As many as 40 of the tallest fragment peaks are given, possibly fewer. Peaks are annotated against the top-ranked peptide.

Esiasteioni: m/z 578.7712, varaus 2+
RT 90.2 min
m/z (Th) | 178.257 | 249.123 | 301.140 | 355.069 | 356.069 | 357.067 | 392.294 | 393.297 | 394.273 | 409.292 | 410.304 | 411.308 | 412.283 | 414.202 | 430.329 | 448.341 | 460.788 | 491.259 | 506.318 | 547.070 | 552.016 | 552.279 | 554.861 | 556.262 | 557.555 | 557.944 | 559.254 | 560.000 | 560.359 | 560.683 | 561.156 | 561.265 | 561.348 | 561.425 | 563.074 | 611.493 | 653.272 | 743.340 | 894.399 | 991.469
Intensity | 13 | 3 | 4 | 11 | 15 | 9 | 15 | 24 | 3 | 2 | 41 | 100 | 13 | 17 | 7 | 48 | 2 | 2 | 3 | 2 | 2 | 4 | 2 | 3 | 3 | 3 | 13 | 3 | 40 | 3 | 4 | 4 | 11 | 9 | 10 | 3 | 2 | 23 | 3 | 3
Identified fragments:
y_3 +FTF 414.202
y_7 894.399
b_6 743.340
b_8 +FT 991.469
y_2-H2O 249.123
y_4-H2O 559.254
Leading candidate: VYPGYYFTF
Assignment confidence: low
Other candidates: VPGYYYFTF [low]
The evidence is split between these peptides.
Precursor neutral mass: 1155.528 Da

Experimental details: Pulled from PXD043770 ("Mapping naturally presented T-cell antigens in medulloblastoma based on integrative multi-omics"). The material is from Homo sapiens. Sample conditions: material: brain tumor tissue; clinical group: medulloblastoma; extract: HLA class I immunoprecipitation (W6/32). Note that the peptides were measured with no protease digestion. Instrument = Orbitrap Fusion Lumos; fragmentation = CID.